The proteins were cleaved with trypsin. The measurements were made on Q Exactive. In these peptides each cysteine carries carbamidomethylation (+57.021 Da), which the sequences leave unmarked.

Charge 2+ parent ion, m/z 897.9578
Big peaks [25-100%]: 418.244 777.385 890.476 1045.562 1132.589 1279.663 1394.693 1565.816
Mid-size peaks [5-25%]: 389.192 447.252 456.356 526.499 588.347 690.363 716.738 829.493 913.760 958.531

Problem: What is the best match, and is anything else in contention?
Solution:
  VMGLDFSSEQLAVAATR (confidence 0.99)

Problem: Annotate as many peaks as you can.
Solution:
418.244	y4+
588.347	y6+
829.493	y8+
958.531	y9+
1045.562	y10+
1132.589	y11+
1279.663	y12+
1394.693	y13+

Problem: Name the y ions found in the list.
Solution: y4, y6, y8, y9, y10, y11, y12 and y13.

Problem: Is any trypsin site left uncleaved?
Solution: No site was missed.

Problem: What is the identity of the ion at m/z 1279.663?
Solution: You are looking at y12+ at m/z 1279.663, which corresponds to the last 12 residues (FSSEQLAVAATR), charge 1+.